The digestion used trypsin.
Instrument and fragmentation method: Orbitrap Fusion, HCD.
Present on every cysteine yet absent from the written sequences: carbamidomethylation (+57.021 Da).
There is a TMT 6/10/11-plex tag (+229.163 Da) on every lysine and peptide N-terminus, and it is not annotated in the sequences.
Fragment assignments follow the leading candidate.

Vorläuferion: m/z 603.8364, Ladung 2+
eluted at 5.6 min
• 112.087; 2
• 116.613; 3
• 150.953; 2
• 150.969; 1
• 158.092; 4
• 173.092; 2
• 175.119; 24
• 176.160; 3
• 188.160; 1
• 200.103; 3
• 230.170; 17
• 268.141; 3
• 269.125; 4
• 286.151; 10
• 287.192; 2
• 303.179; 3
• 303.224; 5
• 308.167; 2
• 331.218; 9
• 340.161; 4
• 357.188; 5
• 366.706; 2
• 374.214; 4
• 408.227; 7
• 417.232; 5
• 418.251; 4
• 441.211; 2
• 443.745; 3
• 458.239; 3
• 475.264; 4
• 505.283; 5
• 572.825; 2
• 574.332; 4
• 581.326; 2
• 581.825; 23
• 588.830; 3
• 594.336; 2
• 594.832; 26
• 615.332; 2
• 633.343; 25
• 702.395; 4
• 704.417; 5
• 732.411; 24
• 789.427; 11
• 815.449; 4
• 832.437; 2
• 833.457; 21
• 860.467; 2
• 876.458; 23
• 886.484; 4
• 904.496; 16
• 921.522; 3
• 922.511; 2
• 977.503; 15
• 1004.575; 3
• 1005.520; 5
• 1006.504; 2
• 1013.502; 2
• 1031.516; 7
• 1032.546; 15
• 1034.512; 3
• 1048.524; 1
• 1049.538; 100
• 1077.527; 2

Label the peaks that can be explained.
| m/z | ion |
|---|---|
| 175.119 | y(1) +R |
| 303.179 | y(2) +Q |
| 374.214 | y(3) +A |
| 475.264 | y(4) +T |
| 574.332 | y(5) +V |
| 702.395 | y(6) +Q |
| 789.427 | y(7) +S |
| 876.458 | y(8) +S |
| 331.218 | b(1) +T |
| 418.251 | b(2) +S |
| 505.283 | b(3) +S |
| 633.343 | b(4) +Q |
| 732.411 | b(5) +V |
| 833.457 | b(6) +T |
| 904.496 | b(7) +A |
| 1032.546 | b(8) +Q |
| 158.092 | y(1)-17 |
| 286.151 | y(2)-17 |
| 357.188 | y(3)-17 |
| 458.239 | y(4)-17 |
| 615.332 | b(4)-18 |
| 815.449 | b(6)-18 |
| 886.484 | b(7)-18 |
| 303.224 | a(1) |
| 704.417 | a(5) |
| 594.832 | precursor-18(2+) |
| 173.092 | int TA |
| 200.103 | int AQ |
| 112.087 | imm(R-17) |
| 230.170 | whole tag |

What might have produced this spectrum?
TSSQVTAQR
Probability correct: 0.99

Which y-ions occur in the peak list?
y1, y2, y3, y4, y5, y6, y7 and y8.

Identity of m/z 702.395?
It is y(6) at m/z 702.395: the last 6 residues (QVTAQR), charge 1+.